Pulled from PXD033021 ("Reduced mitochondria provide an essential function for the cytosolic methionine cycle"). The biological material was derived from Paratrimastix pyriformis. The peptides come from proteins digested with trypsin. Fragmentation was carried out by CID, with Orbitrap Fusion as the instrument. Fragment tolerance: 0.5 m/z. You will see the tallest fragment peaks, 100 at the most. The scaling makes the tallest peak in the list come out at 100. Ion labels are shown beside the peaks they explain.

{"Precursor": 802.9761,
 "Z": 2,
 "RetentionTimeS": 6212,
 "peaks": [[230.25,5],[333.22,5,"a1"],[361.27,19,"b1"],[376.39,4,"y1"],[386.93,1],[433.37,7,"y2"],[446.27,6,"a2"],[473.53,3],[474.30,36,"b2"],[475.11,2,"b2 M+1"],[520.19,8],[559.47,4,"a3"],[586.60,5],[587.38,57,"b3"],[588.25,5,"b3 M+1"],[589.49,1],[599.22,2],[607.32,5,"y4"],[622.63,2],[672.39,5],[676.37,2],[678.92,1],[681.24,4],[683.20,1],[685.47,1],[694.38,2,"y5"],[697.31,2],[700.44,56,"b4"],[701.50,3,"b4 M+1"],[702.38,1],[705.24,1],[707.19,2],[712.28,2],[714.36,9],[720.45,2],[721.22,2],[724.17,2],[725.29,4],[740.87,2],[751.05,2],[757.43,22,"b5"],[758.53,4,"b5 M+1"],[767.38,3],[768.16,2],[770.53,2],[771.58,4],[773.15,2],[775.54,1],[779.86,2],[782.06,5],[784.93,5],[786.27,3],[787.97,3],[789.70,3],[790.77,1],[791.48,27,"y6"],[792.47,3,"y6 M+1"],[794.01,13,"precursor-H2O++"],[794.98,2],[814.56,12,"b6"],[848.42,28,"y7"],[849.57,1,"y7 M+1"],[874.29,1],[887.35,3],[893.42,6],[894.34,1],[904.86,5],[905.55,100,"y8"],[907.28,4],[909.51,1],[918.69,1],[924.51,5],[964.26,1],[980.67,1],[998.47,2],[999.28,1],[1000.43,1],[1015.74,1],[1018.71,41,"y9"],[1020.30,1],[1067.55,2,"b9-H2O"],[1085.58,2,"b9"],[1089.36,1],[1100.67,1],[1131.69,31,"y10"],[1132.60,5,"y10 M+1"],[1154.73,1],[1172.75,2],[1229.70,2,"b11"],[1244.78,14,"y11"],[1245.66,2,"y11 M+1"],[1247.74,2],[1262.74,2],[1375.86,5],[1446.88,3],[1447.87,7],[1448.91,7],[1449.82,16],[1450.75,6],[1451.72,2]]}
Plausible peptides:
#1 (+229.16)-MILIGGPSSSGK(+229.16): 0.99
Elemental formula: C65[13C]8H127N15[15N]2O20S | Calculated monoisotopic mass: 1603.9373 Da | Cleavages seen: 11 of 11 | Protein: Serine/threonine-protein kinase CTR1 (PAPYR_4122, A0ABQ8UKI7) | Location: 2615-2626